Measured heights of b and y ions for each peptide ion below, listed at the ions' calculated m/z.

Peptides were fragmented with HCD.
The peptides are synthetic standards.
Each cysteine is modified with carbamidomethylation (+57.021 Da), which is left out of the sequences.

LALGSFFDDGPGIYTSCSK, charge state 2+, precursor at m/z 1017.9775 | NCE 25
147.113  5 y1
185.128  19 b2
234.145  12 y2
298.213  6 b3
355.234  10 b4
394.175  15 y3
442.266  8 b5
481.208  37 y4
582.255  48 y5
589.334  16 b6
723.814  6 y13(2+)
736.403  10 b7
745.319  100 y6
797.348  9 y14(2+)
840.864  6 y15(2+)
851.430  14 b8
858.403  7 y7
869.375  29 y16(2+)
915.424  6 y8
925.917  85 y17(2+)
961.435  11 y18(2+)
966.457  25 b9
1012.477  47 y9
1023.478  11 b10
1069.498  72 y10
1177.552  6 b12
1184.525  38 y11
1290.636  22 b13
1299.552  65 y12
1446.621  77 y13
1453.700  9 b14
1554.747  5 b15
1593.689  33 y14
1680.721  15 y15
1737.742  19 y16
1850.827  2 y17

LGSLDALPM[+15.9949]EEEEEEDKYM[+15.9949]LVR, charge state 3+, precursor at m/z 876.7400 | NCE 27
171.113  15 b2
175.119  11 y1
258.145  32 b3
413.236  6 y6(2+)
486.256  14 b5
534.307  7 y4
557.293  24 b6
670.377  12 b7
825.465  9 y6
979.922  100 y15(2+)
1036.464  17 y16(2+)
1071.982  11 y17(2+)
1121.474  8 b19(2+)
1129.496  15 y18(2+)

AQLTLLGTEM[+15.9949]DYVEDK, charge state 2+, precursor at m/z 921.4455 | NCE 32
147.113  7 y1
200.103  100 b2
262.140  16 y2
313.187  37 b3
391.182  15 y3
414.235  23 b4
490.251  19 y4
527.319  16 b5
640.403  6 b6
653.314  29 y5
658.290  3 y11(2+)
768.341  11 y6
915.376  10 y7
1044.419  8 y8
1145.467  14 y9
1202.488  73 y10
1315.572  37 y11
1428.656  13 y12
1529.704  13 y13
1642.788  3 y14

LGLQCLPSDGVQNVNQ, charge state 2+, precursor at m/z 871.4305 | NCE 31
147.076  44 y1
171.113  7 b2
261.119  100 y2
284.197  15 b3
360.188  9 y3
412.255  21 b4
474.231  7 y4
572.286  33 b5
602.289  12 y5
685.370  48 b6
782.423  4 b7
984.482  8 b9
1041.503  19 b10
1057.491  38 y10
1140.572  17 b11
1268.630  10 b12
1382.673  5 b13
1481.742  4 b14

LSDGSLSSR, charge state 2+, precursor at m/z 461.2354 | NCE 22
175.119  1 y1
201.123  50 b2
262.151  3 y2
316.150  7 b3
349.183  14 y3
361.177  3 y7(2+)
373.172  4 b4
404.693  6 y8(2+)
460.204  3 b5
462.267  15 y4
549.299  11 y5
573.288  2 b6
606.321  27 y6
660.320  1 b7
721.348  100 y7
808.380  63 y8

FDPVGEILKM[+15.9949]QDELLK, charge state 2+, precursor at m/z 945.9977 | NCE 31
147.113  9 y1
260.197  23 y2
263.103  7 b2
360.155  11 b3
373.281  8 y3
502.324  10 y4
516.245  6 b5
645.288  10 b6
716.889  7 y12(2+)
758.372  17 b7
814.950  100 y14(2+)
871.456  7 b8
892.444  10 y7
1020.539  8 y8
1133.623  20 y9

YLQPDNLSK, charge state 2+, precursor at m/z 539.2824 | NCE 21
147.113  4 y1
234.145  4 y2
277.155  38 b2
401.209  21 y7(2+)
405.213  34 b3
457.751  5 y8(2+)
461.272  3 y4
576.299  2 y5
673.352  100 y6
801.410  50 y7
914.494  4 y8

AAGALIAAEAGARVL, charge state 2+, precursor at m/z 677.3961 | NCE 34
132.102  1 y1
143.081  9 b2
200.103  40 b3
231.170  2 y2
271.140  53 b4
384.224  46 b5
387.271  4 y3
458.309  3 y4
497.308  9 b6
515.330  17 y5
568.345  4 b7
586.367  27 y6
639.382  1 b8
715.410  19 y7
768.425  2 b9
786.447  43 y8
839.462  3 b10
857.484  100 y9
970.568  55 y10
1083.652  18 y11
1123.622  2 b13
1154.689  1 y12
1211.711  4 y13

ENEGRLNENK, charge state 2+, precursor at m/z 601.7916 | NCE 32
147.113  94 y1
261.156  90 y2
537.270  76 y9(2+)
830.448  43 y7
942.428  100 b8
1056.470  41 b9

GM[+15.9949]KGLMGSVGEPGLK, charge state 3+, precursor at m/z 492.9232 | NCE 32
147.113  19 y1
159.113  21 y3(2+)
167.083  1 b3(2+)
205.064  3 b2
207.639  1 y4(2+)
260.197  4 y2
317.218  3 y3
333.159  1 b3
350.205  4 y7(2+)
389.683  2 b8(2+)
390.181  2 b4
414.271  82 y4
503.265  10 b5
543.314  6 y5
600.335  100 y6
634.305  11 b6
636.853  2 y13(2+)
691.327  6 b7
699.404  18 y7
778.359  11 b8
786.436  7 y8
843.457  14 y9
934.448  1 b10

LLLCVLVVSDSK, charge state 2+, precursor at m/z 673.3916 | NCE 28
147.113  2 y1
227.175  100 b2
234.145  14 y2
340.259  19 b3
349.172  7 y3
436.204  27 y4
500.290  9 b4
503.766  11 y9(2+)
535.272  35 y5
560.308  39 y10(2+)
599.359  16 b5
616.850  5 y11(2+)
634.341  40 y6
712.443  8 b6
747.425  70 y7
811.511  6 b7
846.493  61 y8
910.579  3 b8
1006.524  89 y9
1119.608  84 y10
1232.692  6 y11

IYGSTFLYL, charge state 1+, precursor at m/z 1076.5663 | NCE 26
277.155  16 b2
295.165  18 y2
334.176  7 b3
408.249  3 y3
421.208  6 b4
522.256  9 b5
555.318  7 y4
656.365  3 y5
669.324  100 b6
782.408  69 b7
800.419  4 y7
945.472  40 b8
963.482  4 y8

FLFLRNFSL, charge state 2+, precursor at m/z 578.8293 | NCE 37
132.102  11 y1
219.134  9 y2
261.160  24 b2
636.346  15 y5
677.413  6 b5
749.430  26 y6
791.456  10 b6
896.499  100 y7
1009.583  15 y8